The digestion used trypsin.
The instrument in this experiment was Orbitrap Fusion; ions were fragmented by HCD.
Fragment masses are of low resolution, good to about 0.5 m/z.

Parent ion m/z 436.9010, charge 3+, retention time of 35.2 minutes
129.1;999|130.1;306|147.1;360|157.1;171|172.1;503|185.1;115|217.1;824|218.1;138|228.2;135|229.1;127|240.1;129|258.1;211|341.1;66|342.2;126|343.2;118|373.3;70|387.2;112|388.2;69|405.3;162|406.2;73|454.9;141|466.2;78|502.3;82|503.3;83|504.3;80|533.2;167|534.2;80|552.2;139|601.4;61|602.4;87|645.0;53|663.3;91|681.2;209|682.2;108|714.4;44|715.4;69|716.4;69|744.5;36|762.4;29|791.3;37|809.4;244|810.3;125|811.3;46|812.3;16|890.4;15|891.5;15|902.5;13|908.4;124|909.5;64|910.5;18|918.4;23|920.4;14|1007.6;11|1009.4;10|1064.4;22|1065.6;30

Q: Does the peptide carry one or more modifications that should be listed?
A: The answer is no.

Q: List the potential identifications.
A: MIGVVKEFEEK 99%

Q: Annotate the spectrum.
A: y1 (147.1) | y4 (552.2) | y5 (681.2) | y5^2 (341.1) | y6 (809.4) | y7 (908.4) | y7^2 (454.9) | y8 (1007.6) | y9 (1064.4) | y9^2 (533.2) | y1-18 (129.1) | y2-18 (258.1) | y3-18 (387.2) | y5-18 (663.3) | y6-18 (791.3) | a2 (217.1) | a4 (373.3) | y6^2 or y3 (405.3) | y5+i (682.2) | y6+i (810.3) | y7+i (909.5)

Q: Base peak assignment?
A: mz=129.1; ion=y1-18; description=the last residue (K), charge 1+ after loss of water

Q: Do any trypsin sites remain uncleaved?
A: Cleavage was missed after K6, for a total of 1.

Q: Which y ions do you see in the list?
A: y1, y4, y5, y6, y7, y8 and y9.